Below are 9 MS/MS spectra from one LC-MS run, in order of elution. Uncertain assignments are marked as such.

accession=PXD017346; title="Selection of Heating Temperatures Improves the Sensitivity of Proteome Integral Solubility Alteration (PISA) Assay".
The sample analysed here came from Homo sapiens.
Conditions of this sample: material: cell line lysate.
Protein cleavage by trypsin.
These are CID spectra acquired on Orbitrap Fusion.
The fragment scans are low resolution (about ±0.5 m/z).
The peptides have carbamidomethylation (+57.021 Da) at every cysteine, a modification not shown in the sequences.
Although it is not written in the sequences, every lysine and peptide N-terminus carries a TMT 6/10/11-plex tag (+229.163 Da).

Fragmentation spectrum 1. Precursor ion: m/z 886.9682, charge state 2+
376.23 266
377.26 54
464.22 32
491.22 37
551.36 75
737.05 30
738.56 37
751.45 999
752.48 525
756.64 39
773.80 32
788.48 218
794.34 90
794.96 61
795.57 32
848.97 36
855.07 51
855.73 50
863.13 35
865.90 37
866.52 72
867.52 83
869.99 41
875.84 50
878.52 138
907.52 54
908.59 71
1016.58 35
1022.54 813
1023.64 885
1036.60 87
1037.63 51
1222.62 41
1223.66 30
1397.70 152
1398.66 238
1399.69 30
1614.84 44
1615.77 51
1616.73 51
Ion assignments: 376.23 y1+, 377.26 y1+ isotope, 464.22 b2+, 491.22 y2+, 551.36 b3+, 751.45 y4+, 752.48 y4+ isotope, 794.34 b5+, 866.52 y5+, 907.52 b6+, 1022.54 b7+, 1036.60 y7+, 1037.63 y7+ isotope, 1222.62 y8+, 1223.66 y8+ isotope, 1397.70 b10+
Shortlist: {"SFSWGIDPYDK": "99%"}
Chemical formula: C78[13C]8H123N15[15N]2O23; Backbone bonds with an ion: 8 of 10; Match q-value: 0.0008; Species: Homo sapiens

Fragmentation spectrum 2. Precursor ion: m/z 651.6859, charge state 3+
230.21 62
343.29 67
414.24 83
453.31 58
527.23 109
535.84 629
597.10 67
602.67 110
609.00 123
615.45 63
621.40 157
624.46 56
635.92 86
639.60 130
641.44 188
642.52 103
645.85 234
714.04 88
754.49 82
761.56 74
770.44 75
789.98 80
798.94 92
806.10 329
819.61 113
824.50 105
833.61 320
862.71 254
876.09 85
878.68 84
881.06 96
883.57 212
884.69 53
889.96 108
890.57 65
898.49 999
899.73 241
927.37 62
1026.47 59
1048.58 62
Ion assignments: 343.29 b1+, 414.24 b2+, 453.31 b6++, 527.23 b3+, 624.46 b4-NH3+, 641.44 b4+, 642.52 b4+ isotope, 645.85 precursor-H2O+++, 714.04 y13++, 754.49 b5+, 770.44 y14++, 789.98 b13++, 806.10 y15++, 824.50 b14-H2O++, 833.61 b14++, 881.06 b15-H2O++, 889.96 b15++, 1048.58 y10+
Shortlist: {"IALNLEGCALSQGSLR, carrying a sodium ion in place of a proton (+21.982 Da) at an undetermined site": "40%"}

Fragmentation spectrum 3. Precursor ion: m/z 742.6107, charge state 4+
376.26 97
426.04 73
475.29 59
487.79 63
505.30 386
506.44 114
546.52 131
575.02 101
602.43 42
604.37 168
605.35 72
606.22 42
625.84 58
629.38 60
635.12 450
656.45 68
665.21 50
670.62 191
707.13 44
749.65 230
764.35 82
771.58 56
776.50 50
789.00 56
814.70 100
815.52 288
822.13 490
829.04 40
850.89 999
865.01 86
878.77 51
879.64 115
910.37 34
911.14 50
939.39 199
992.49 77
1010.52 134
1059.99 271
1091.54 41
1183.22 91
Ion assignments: 376.26 y1+, 475.29 y6++, 505.30 y2+, 506.44 y2+ isotope, 546.52 b8++, 575.02 b9++, 602.43 b3+, 604.37 y3+, 605.35 y3+ isotope, 635.12 y9++, 670.62 y10++, 749.65 b12++, 771.58 y12++, 776.50 b5+, 814.70 b13++, 829.04 y13++, 850.89 b14++, 910.37 y14++, 939.39 y15++, 992.49 b7+, 1059.99 b18++, 1091.54 b8+
Shortlist: {"IMQSSSEVGYDAMAGDFVN(deam)MVEK": "45%"}

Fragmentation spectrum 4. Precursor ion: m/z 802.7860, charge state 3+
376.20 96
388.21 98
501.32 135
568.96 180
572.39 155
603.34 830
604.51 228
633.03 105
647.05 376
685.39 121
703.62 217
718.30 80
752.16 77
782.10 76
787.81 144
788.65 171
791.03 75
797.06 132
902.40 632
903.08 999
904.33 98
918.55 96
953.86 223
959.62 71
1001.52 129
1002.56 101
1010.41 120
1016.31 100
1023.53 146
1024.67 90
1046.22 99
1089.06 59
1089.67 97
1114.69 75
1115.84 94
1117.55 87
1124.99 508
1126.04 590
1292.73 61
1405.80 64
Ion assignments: 376.20 y1+, 388.21 b2+, 501.32 b3+, 572.39 b4+, 603.34 y4+, 604.51 y4+ isotope, 647.05 b11++, 685.39 b5+, 703.62 b12++, 718.30 y5+, 752.16 b13++, 797.06 precursor-H2O+++, 902.40 b15++, 953.86 y16++, 959.62 b17++, 1001.52 y7+, 1002.56 y7+ isotope, 1010.41 y17++, 1016.31 b18++, 1023.53 b9-NH3+, 1024.67 b9-NH3+ isotope, 1114.69 y8+, 1292.73 b11+, 1405.80 b12+
Shortlist: {"SAIAIQGGLTELPWDGGLK plus a sodium ion in place of a proton (+21.982 Da), site not determined": "90%"}
Species: Homo sapiens

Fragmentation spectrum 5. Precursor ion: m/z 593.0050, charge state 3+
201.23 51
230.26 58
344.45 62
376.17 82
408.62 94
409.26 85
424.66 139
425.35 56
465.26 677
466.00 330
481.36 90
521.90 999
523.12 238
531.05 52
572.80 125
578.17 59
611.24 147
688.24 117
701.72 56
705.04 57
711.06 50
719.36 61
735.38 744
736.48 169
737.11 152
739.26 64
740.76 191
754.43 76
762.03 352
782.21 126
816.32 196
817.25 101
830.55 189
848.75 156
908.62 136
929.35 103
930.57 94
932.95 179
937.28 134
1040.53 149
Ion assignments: 376.17 y1+, 408.62 b5++, 424.66 y5++, 465.26 b6++, 481.36 y6++, 521.90 b7++, 688.24 b4+, 735.38 y4+, 736.48 y4+ isotope, 816.32 b5+, 817.25 b5+ isotope, 929.35 b6+
Shortlist: {"EMVVQLLDD(-h2o)FK": "45%", "EMVVQLLD(-h2o)DFK": "45%"}
The site of the modification is ambiguous.
Species: Homo sapiens

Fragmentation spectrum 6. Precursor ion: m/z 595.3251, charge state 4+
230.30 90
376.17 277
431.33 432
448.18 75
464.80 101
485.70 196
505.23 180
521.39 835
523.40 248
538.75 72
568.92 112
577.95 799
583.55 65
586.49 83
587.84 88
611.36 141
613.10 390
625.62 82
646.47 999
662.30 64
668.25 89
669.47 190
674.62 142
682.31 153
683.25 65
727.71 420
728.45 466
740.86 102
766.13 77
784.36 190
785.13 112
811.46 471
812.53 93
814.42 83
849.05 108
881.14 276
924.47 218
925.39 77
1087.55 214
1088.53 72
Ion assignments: none
Shortlist: none found

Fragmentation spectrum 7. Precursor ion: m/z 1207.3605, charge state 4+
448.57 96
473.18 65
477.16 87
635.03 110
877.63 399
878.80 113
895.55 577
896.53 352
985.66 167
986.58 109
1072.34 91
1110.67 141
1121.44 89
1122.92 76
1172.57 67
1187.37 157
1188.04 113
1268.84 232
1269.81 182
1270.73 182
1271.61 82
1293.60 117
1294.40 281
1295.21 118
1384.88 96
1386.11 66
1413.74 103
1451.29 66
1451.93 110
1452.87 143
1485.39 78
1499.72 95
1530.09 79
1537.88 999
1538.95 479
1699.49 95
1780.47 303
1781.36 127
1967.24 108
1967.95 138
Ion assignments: 448.57 y6++, 473.18 b2+, 477.16 y2+, 635.03 y9++, 877.63 y13++ or y6-H2O+, 895.55 y6+, 896.53 y6+ isotope, 985.66 b7+, 986.58 b7+ isotope, 1072.34 y24+++ or y16++, 1110.67 y25+++, 1121.44 y17++, 1122.92 b17++, 1268.84 y9+, 1269.81 y9+ isotope, 1293.60 b19++
Shortlist: {"QDGVLQDWVIDDCIGNWWRPNFEPPQYPYIPAHITK": "90%"}
Chemical formula: C219[13C]8H327N53[15N]2O60S; Backbone bonds with an ion: 8 of 35; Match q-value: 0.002; Species: Homo sapiens

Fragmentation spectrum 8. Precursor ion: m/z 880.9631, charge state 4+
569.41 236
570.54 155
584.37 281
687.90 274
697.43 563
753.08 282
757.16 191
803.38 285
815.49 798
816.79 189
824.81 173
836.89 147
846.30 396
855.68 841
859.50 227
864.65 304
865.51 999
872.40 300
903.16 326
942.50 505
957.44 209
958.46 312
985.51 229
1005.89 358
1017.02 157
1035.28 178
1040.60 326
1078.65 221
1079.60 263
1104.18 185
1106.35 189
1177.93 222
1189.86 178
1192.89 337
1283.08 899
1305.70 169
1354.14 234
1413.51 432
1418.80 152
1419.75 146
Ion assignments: 584.37 b4+, 697.43 b5+, 803.38 y14++, 815.49 y7+, 855.68 y22+++, 942.50 y24+++, 957.44 b7+, 985.51 y9+, 1104.18 y19++, 1177.93 y20++, 1283.08 y22++, 1354.14 b22++
Shortlist: {"GPVTIPYPLFQSHVEDLYVEGLPEGIPFR with a sodium ion in place of a proton (+21.982 Da); the site is not settled": "40%"}

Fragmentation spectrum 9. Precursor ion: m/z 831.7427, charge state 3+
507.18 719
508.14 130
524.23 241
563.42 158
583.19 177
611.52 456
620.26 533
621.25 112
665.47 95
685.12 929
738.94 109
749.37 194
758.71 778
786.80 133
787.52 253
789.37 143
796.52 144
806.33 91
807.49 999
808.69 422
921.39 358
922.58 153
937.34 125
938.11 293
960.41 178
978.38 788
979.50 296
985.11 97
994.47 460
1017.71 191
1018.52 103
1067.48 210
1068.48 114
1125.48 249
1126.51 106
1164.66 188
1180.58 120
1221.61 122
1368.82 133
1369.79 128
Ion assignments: 507.18 y4+, 508.14 y4+ isotope, 524.23 b2+, 563.42 y10++, 611.52 b9++, 620.26 y5+, 621.25 y5+ isotope, 665.47 y12++, 685.12 b10++, 738.94 y13++, 749.37 y6+, 758.71 b11++, 789.37 b5-H2O+ or y7-NH3+, 806.33 y7+, 807.49 b5+, 808.69 b5+ isotope, 921.39 y8+, 922.58 y8+ isotope, 937.34 b15++ or y17++, 960.41 y9-H2O+, 978.38 y9+, 979.50 y9+ isotope, 985.11 b16-H2O++, 994.47 b16++, 1017.71 b7+, 1018.52 b7+ isotope, 1125.48 y10+, 1126.51 y10+ isotope, 1164.66 b8+, 1221.61 b9+, 1368.82 b10+, 1369.79 b10+ isotope
Shortlist: {"FFPSVPLFGFFGN(deam)GEIGCDR": "98%"}
Chemical formula: C115[13C]4H166N25[15N]O31S; Backbone bonds with an ion: 12 of 19; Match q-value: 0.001; Species: Homo sapiens